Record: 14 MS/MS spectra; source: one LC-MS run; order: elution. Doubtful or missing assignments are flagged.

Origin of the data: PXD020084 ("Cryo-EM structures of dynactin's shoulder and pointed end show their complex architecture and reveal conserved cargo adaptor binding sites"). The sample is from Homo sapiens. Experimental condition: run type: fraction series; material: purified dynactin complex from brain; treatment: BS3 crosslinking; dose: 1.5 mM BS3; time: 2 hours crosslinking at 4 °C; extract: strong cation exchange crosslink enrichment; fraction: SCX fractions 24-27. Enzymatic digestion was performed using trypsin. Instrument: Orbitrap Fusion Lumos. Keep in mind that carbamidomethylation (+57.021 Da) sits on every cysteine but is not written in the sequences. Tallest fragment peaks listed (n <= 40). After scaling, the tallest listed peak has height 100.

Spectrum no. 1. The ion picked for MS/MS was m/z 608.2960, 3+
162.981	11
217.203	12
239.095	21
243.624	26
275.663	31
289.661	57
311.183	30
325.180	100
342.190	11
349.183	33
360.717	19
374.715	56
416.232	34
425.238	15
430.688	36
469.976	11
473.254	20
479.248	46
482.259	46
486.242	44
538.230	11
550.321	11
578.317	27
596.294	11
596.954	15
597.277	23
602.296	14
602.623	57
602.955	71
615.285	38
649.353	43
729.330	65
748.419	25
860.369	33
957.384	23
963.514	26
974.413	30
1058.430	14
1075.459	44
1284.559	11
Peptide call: ANRHVAVTNMNEHSSR
Assignment confidence: secure, 99%
Molecular formula: C72H119N29O25S
Calculated monoisotopic mass: 1821.8653 Da
Intensity explained: 87%
Backbone bonds with an ion: 11 of 15
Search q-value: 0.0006
Protein's organism: Homo sapiens
Ions assigned: 243.624 [y4++], 289.661 [b5++], 325.180 [b6++], 342.190 [b3], 349.183 [y3], 374.715 [b7++], 416.232 [b8-H2O++], 425.238 [b8++], 430.688 [y7++], 473.254 [b9-H2O++], 479.248 [b4], 482.259 [b9++], 486.242 [y4], 538.230 [y9++], 550.321 [a5], 578.317 [b5], 596.294 [b11-NH3++], 597.277 [y5-H2O], 602.296 [parent-H2O+++], 602.623 [parent-NH3+++], 602.955 [parent-NH3+++ iso1], 615.285 [y5], 649.353 [b6], 729.330 [y6], 748.419 [b7], 860.369 [y7], 957.384 [y8-NH3], 963.514 [b9], 974.413 [y8], 1058.430 [y9-NH3], 1075.459 [y9]

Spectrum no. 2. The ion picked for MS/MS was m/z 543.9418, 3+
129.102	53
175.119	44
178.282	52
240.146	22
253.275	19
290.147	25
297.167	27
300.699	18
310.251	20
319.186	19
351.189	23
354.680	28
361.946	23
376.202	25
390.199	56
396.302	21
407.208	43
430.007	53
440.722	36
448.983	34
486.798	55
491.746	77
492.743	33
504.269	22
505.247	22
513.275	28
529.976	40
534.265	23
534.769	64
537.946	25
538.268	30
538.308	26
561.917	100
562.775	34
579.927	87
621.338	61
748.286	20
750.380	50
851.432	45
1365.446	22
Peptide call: RGHKNDATETITMR
Assignment confidence: secure, 99%
Molecular formula: C65H112N24O23S
Calculated monoisotopic mass: 1628.8053 Da
Intensity explained: 32%
Backbone bonds with an ion: 9 of 13
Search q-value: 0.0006
Protein's organism: Homo sapiens
Ions assigned: 175.119 [y1], 240.146 [b4++], 297.167 [b5++], 351.189 [b3], 354.680 [b6++], 390.199 [b7++], 407.208 [y3], 440.722 [b8++], 505.247 [b9++], 538.268 [parent-NH3+++], 621.338 [y5], 750.380 [y6], 851.432 [y7]

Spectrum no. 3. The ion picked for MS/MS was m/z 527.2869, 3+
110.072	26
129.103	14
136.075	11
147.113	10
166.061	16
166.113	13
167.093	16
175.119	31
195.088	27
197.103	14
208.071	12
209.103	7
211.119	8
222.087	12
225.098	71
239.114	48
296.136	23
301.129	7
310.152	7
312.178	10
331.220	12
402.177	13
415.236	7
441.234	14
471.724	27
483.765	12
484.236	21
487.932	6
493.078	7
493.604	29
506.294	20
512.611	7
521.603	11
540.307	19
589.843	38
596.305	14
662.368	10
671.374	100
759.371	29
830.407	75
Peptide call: THYVLHAQAIDRR
Assignment confidence: secure, 99%
Molecular formula: C69H110N24O19
Calculated monoisotopic mass: 1578.8379 Da
Intensity explained: 46%
Backbone bonds with an ion: 8 of 12
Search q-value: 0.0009
Protein's organism: Homo sapiens
Ions assigned: 110.072 [immonium H], 136.075 [immonium Y], 166.113 [y2++], 175.119 [y1], 209.103 [int(HA)], 211.119 [a2], 239.114 [b2], 301.129 [int(HY)], 331.220 [y2], 402.177 [b3], 415.236 [y7++], 483.765 [y8++], 493.604 [y12+++], 540.307 [y9++], 589.843 [y10++], 662.368 [y11-H2O++], 671.374 [y11++]

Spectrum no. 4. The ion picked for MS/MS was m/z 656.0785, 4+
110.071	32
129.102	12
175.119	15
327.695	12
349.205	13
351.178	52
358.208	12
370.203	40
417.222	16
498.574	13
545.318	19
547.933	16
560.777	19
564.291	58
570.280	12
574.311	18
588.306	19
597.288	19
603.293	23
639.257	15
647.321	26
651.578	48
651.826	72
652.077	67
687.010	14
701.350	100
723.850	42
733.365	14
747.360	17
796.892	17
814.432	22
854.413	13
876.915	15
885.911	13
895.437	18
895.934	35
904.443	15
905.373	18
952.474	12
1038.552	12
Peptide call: FRLQHGLEGHTGCVNTLHFNQR
Assignment confidence: secure, 99%
Molecular formula: C113H173N39O32S
Calculated monoisotopic mass: 2620.2830 Da
Intensity explained: 77%
Backbone bonds with an ion: 12 of 21
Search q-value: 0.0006
Protein's organism: Homo sapiens
Ions assigned: 110.071 [immonium H], 175.119 [y1], 351.178 [y5++], 370.203 [b6++], 417.222 [y3], 498.574 [b13+++], 545.318 [b4], 564.291 [y4], 588.306 [b10++], 603.293 [b16+++], 647.321 [y17+++], 651.578 [parent-H2O++++], 651.826 [parent-NH3++++], 652.077 [parent-NH3++++ iso1], 701.350 [y5], 723.850 [y12++], 747.360 [b13++], 796.892 [b14++], 814.432 [y6], 895.437 [b16-H2O++], 895.934 [b16-NH3++], 904.443 [b16++], 952.474 [b17-NH3++], 1038.552 [b9]

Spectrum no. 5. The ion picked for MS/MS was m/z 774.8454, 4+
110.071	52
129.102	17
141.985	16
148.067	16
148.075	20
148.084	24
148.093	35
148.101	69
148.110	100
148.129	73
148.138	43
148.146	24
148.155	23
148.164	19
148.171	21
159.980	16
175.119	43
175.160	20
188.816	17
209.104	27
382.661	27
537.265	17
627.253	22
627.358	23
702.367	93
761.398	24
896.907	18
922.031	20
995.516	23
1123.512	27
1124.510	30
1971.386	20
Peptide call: HASSPM[+15.9949]HSPEPDCCHELLGHVPMLADR
Assignment confidence: probable, 90%
Molecular formula: C128H198N40O42S4
Calculated monoisotopic mass: 3095.3470 Da
Intensity explained: 31%
Backbone bonds with an ion: 7 of 26
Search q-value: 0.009
Protein's organism: Homo sapiens
Ions assigned: 110.071 [immonium H], 175.119 [y1], 209.104 [b2], 382.661 [b7++], 627.253 [b6], 702.367 [y6], 995.516 [y9], 1123.512 [y19++]

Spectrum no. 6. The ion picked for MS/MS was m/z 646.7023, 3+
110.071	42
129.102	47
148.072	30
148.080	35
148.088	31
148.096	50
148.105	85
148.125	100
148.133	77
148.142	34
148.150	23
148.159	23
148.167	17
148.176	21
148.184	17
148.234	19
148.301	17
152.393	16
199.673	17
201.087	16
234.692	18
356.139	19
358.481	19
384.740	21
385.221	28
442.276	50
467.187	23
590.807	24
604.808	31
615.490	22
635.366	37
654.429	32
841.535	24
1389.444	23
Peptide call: RIDLHKGDYSVLVPGLR
Assignment confidence: probable, 90%
Molecular formula: C87H144N26O24
Calculated monoisotopic mass: 1937.0847 Da
Intensity explained: 17%
Backbone bonds with an ion: 4 of 16
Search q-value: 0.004
Protein's organism: Homo sapiens
Ions assigned: 110.071 [immonium H], 385.221 [b3], 442.276 [y4], 635.366 [b5], 654.429 [y6]

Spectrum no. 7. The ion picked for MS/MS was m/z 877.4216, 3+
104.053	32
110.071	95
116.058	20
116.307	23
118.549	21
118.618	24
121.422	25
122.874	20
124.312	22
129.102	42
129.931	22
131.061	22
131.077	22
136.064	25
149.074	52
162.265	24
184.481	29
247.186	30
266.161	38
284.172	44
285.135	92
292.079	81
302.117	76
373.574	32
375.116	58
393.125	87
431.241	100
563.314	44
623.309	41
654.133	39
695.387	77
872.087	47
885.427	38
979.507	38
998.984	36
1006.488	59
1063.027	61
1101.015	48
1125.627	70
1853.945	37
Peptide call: MCTLIDKFDEHDGPVRGIDFHK
Assignment confidence: probable, 90%
Molecular formula: C115H176N32O35S2
Calculated monoisotopic mass: 2629.2417 Da
Intensity explained: 50%
Backbone bonds with an ion: 7 of 21
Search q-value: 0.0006
Protein's organism: Homo sapiens
Ions assigned: 104.053 [immonium M], 110.071 [immonium H], 129.102 [y1-H2O], 266.161 [y2-H2O], 284.172 [y2], 285.135 [int(FH)], 292.079 [b2], 375.116 [b3-H2O], 393.125 [b3], 431.241 [y3], 563.314 [y10++], 1006.488 [y17++], 1063.027 [y18++], 1125.627 [y10]

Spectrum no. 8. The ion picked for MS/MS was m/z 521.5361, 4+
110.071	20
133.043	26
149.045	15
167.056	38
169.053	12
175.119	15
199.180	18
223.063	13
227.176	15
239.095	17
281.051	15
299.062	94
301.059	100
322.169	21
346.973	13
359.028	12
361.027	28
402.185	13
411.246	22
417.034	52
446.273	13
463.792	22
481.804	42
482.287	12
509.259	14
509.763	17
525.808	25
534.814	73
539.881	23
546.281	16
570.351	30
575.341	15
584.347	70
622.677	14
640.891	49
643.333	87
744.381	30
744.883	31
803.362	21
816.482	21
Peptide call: DRRVVIIESVLCPSHFR
Assignment confidence: probable, 90%
Molecular formula: C91H151N29O25S
Calculated monoisotopic mass: 2082.1157 Da
Intensity explained: 39%
Backbone bonds with an ion: 6 of 16
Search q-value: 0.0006
Protein's organism: Homo sapiens
Ions assigned: 110.071 [immonium H], 133.043 [immonium C(cam)], 175.119 [y1], 322.169 [y5++], 402.185 [y6++], 482.287 [b8-H2O++], 525.808 [b9-H2O++], 534.814 [b9++], 546.281 [y4], 575.341 [b10-H2O++], 584.347 [b10++], 640.891 [b11++], 643.333 [y5], 803.362 [y6]

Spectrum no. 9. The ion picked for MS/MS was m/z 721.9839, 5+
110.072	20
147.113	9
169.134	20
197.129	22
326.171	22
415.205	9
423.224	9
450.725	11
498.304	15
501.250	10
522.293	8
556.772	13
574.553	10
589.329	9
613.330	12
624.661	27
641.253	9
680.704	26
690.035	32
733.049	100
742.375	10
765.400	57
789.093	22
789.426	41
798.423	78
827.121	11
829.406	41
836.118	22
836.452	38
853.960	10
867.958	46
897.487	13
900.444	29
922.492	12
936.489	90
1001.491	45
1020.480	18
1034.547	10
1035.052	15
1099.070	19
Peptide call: YTLRSHFDGVRALAFHPVEPVLVTASEDHTLK
Assignment confidence: probable, 90%
Molecular formula: C164H253N45O47
Calculated monoisotopic mass: 3604.8791 Da
Intensity explained: 81%
Backbone bonds with an ion: 14 of 31
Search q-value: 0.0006
Protein's organism: Homo sapiens
Ions assigned: 110.072 [immonium H], 147.113 [y1], 169.134 [int(PV-CO)], 197.129 [int(PV)], 326.171 [int(PVE)], 415.205 [y7++], 423.224 [int(PVEP)], 450.725 [y8++], 498.304 [y4], 501.250 [y9++], 522.293 [int(PVEPV)], 613.330 [y5], 624.661 [b16+++], 690.035 [b18+++], 733.049 [b19+++], 742.375 [y6], 765.400 [b20+++], 798.423 [b21+++], 829.406 [y7], 836.118 [b22+++], 836.452 [b22+++ iso1], 867.958 [b15++], 900.444 [y8], 936.489 [b16++], 1001.491 [y9], 1034.547 [b18++], 1035.052 [b18++ iso1], 1099.070 [b19++]

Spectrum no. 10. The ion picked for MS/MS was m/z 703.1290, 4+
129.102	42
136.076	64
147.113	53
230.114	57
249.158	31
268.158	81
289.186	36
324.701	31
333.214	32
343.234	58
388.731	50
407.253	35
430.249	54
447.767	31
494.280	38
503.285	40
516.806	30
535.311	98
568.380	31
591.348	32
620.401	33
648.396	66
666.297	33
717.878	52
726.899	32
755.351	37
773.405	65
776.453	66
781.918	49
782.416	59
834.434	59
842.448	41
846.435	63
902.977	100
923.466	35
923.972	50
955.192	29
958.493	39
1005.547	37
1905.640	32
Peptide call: RHLQLQTQLEQLQEETFRLEAAK
Assignment confidence: probable, 90%
Molecular formula: C122H201N37O39
Calculated monoisotopic mass: 2808.4882 Da
Intensity explained: 65%
Backbone bonds with an ion: 10 of 22
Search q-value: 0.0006
Protein's organism: Homo sapiens
Ions assigned: 129.102 [y1-H2O], 147.113 [y1], 230.114 [int(QT)], 268.158 [b4++], 289.186 [y3], 324.701 [b5++], 388.731 [b6++], 407.253 [b3], 430.249 [b7-H2O++], 494.280 [b8-H2O++], 503.285 [b8++], 535.311 [b4], 620.401 [a5], 648.396 [b5], 717.878 [y12++], 773.405 [y13-NH3++], 776.453 [b6], 781.918 [y13++], 782.416 [y13++ iso1], 846.435 [y14++], 902.977 [y15++], 958.493 [y16-NH3++], 1005.547 [b8]

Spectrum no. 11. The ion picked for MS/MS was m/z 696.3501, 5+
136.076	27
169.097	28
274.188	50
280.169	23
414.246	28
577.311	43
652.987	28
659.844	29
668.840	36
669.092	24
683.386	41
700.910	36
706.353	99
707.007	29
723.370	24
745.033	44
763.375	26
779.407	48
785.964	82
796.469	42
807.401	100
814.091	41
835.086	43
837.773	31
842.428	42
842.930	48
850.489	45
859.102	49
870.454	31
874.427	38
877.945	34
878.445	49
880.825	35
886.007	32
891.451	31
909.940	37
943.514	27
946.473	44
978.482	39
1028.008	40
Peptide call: SRGIYETPAGTILYHAHLDIEAFTM[+15.9949]DREVR
Assignment confidence: probable, 90%
Molecular formula: C153H237N43O48S
Calculated monoisotopic mass: 3476.7147 Da
Intensity explained: 51%
Backbone bonds with an ion: 11 of 29
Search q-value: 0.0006
Protein's organism: Homo sapiens
Ions assigned: 136.076 [immonium Y], 274.188 [y2], 280.169 [y4++], 414.246 [b4], 577.311 [b5], 706.353 [b6], 707.007 [y17+++], 779.407 [a7], 807.401 [b7], 835.086 [y21+++], 842.428 [y14-CH4SO++], 842.930 [y14-CH4SO++ iso1], 874.427 [y14++], 877.945 [y15-CH4SO++], 878.445 [y15-CH4SO++ iso1], 909.940 [y15++], 946.473 [y16-CH4SO++], 978.482 [y16++]

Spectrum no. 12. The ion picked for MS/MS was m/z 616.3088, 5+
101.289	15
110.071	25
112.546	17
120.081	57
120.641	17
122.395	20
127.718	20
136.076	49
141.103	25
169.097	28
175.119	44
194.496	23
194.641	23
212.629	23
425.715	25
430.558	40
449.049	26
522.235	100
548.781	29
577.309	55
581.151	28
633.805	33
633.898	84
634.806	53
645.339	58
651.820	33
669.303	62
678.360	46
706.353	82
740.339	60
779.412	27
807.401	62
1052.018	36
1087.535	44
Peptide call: SRGIYETPAGTILYHAHLDIEAFTMDR
Assignment confidence: probable, 90%
Molecular formula: C137H209N37O42S
Calculated monoisotopic mass: 3076.5077 Da
Intensity explained: 57%
Backbone bonds with an ion: 9 of 26
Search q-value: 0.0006
Protein's organism: Homo sapiens
Ions assigned: 110.071 [immonium H], 120.081 [immonium F], 136.076 [immonium Y], 141.103 [int(PA-CO)], 169.097 [int(PA)], 175.119 [y1], 522.235 [y4], 577.309 [b5], 669.303 [y5], 678.360 [a6], 706.353 [b6], 740.339 [y6], 807.401 [b7], 1052.018 [y18++], 1087.535 [y19++]

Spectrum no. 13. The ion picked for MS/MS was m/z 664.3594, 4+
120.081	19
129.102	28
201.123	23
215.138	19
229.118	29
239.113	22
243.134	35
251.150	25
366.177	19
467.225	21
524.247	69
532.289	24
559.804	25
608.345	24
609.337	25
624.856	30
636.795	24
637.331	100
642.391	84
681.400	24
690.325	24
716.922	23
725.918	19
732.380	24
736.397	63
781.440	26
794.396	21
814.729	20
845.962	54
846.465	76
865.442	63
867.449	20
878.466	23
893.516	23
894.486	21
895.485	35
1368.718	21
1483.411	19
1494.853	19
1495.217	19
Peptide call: HLSDAIVEVEEALIQIHDPELRK
Assignment confidence: secure, 99%
Molecular formula: C117H192N32O38
Calculated monoisotopic mass: 2653.4075 Da
Intensity explained: 67%
Backbone bonds with an ion: 12 of 22
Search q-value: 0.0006
Protein's organism: Homo sapiens
Ions assigned: 129.102 [y1-H2O], 201.123 [int(LS)], 215.138 [int(EL-CO)], 229.118 [int(VE)], 243.134 [int(EL)], 251.150 [b2], 366.177 [int(IHD)], 524.247 [b5], 559.804 [y9-NH3++], 609.337 [a6], 624.856 [y10++], 637.331 [b6], 642.391 [y5], 681.400 [y11++], 716.922 [y12++], 736.397 [b7], 781.440 [y13++], 845.962 [y14++], 846.465 [y14++ iso1], 865.442 [b8], 894.486 [y7]

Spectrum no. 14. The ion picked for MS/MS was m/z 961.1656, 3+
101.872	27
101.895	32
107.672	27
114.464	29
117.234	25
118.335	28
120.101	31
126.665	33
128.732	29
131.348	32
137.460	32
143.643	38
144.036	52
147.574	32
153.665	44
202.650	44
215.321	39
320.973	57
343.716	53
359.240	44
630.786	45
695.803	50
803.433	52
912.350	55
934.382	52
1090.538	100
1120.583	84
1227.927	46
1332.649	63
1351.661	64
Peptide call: SIIM[+15.9949]RENFIPTIVNFSAEEISDAIR
Assignment confidence: uncertain, 60%
Ions assigned: 359.240 [y3], 803.433 [y7], 1090.538 [y10], 1120.583 [b9], 1351.661 [y12]